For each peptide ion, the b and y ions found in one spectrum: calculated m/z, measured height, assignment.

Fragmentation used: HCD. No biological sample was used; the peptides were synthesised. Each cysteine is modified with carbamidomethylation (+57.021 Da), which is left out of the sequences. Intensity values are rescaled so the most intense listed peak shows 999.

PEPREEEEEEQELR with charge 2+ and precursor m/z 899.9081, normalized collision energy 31
175.12 44 y1
227.10 12 b2
288.20 93 y2
480.26 10 b4
545.30 34 y4
609.30 6 b5
674.35 32 y5
691.79 16 b11 2+
738.33 22 y11 2+
738.34 22 b6
756.31 26 b12 2+
786.86 999 y12 2+
803.39 25 y6
812.85 7 b13 2+
851.38 10 y13 2+
867.38 23 b7
932.43 29 y7
996.43 12 b8
1061.47 25 y8
1125.47 21 b9
1190.52 13 y9
1254.51 25 b10
1319.56 30 y10
1382.57 9 b11
1511.61 49 b12
1624.70 20 b13

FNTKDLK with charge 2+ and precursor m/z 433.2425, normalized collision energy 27
147.11 255 y1
260.20 999 y2
262.12 186 b2
302.69 13 y5 2+
359.71 132 y6 2+
363.17 49 b3
375.22 79 y3
491.26 39 b4
503.32 79 y4
604.37 453 y5
606.29 768 b5
718.41 320 y6

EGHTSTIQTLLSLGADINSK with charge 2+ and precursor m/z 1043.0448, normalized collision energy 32
147.11 87 y1
234.14 363 y2
324.13 675 b3
348.19 591 y3
425.18 460 b4
461.27 571 y4
512.21 188 b5
576.30 306 y5
613.26 214 b6
647.34 198 y6
704.36 956 y7
726.34 373 b7
812.91 70 b16 2+
817.44 403 y8
854.40 318 b8
904.47 999 y9
950.01 238 y18 2+
955.45 201 b9
978.52 80 y19 2+
1017.56 613 y10
1068.53 312 b10
1130.64 309 y11
1181.62 409 b11
1231.69 570 y12
1268.65 181 b12
1359.75 529 y13
1472.83 210 y14
1573.88 255 y15
1624.82 122 b16
1660.91 365 y16
1761.96 195 y17

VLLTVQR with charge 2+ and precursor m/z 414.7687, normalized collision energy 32
175.12 111 y1
213.16 245 b2
303.18 53 y2
308.69 3 y5 2+
326.24 9 b3
402.25 118 y3
503.29 463 y4
616.38 999 y5
729.46 194 y6

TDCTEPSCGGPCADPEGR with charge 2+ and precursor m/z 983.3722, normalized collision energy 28
175.12 26 y1
217.08 38 b2
232.14 112 y2
361.18 9 y3
377.11 128 b3
458.24 679 y4
478.16 84 b4
573.26 188 y5
588.23 10 y11 2+
607.20 309 b5
644.30 61 y6
680.27 483 y13 2+
704.26 9 b6
744.80 53 y14 2+
791.29 29 b7
795.32 17 y15 2+
804.33 18 y7
875.33 99 y16 2+
901.38 171 y8
951.32 54 b8
958.40 110 y9
1008.34 30 b9
1015.43 222 y10
1065.36 54 b10
1175.46 89 y11
1262.49 59 y12
1359.54 999 y13
1393.48 30 b13
1488.58 54 y14
1508.51 50 b14
1589.63 26 y15

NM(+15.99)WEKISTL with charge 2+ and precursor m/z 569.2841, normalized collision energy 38
132.10 558 y1
233.15 549 y2
262.09 999 b2
320.18 53 y3
448.16 198 b3
561.36 280 y5
577.21 190 b4
690.40 195 y6
705.30 31 b5
818.39 58 b6
876.48 70 y7
905.42 25 b7

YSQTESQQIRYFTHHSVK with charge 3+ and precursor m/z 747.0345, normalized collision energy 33
147.11 114 y1
246.18 21 y2
251.10 159 b2
333.21 184 y3
379.16 31 b3
470.27 226 y4
480.21 30 b4
607.33 88 y5
644.35 77 y10 2+
708.38 136 y6
708.38 136 y11 2+
772.41 112 y12 2+
815.93 434 y13 2+
880.45 435 y14 2+
930.97 999 y15 2+
995.00 336 y16 2+
1038.52 461 y17 2+